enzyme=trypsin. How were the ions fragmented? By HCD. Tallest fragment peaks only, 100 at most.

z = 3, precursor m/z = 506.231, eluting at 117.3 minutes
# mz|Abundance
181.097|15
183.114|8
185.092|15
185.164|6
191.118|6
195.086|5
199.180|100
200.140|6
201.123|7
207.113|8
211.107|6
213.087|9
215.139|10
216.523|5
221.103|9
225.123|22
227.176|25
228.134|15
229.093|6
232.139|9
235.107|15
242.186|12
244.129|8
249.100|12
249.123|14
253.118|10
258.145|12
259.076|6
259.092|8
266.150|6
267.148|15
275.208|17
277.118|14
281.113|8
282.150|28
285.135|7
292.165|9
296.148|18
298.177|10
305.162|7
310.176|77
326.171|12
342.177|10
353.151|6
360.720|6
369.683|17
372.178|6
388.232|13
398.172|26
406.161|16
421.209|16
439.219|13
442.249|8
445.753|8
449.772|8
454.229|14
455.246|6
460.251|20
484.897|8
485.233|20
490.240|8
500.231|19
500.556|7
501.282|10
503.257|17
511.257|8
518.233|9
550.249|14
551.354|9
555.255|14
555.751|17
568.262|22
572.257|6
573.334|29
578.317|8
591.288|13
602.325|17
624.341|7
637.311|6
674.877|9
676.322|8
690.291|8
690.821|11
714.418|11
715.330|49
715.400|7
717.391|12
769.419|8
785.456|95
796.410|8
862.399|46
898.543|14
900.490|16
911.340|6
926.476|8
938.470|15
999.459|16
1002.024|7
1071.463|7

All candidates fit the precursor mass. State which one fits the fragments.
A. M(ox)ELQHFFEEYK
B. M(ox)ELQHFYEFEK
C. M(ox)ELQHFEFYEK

A, i.e. M(ox)ELQHFFEEYK. The matched b and y ions number 8 for A, 5 for B and 6 for C.

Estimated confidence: 99%
Assigned peaks: 211.11 = y3-18^2 | 213.09 = b2-64 | 259.08 = b2-18 | 292.17 = y2-18 | 310.18 = y2 | 326.17 = b3-64 | 406.16 = internal FEE | 421.21 = y3-18 | 439.22 = y3 | 454.23 = b4-64 | 484.90 = parent-64^3 | 500.23 = y7^2 | 500.56 = parent-17^3 | 518.23 = b4 | 550.25 = y4-18 | 555.26 = y8-18^2 | 555.75 = y8-17^2 | 568.26 = y4 | 591.29 = b5-64 | 676.32 = y10-18^2 | 715.33 = y5 | 862.40 = y6 | 999.46 = y7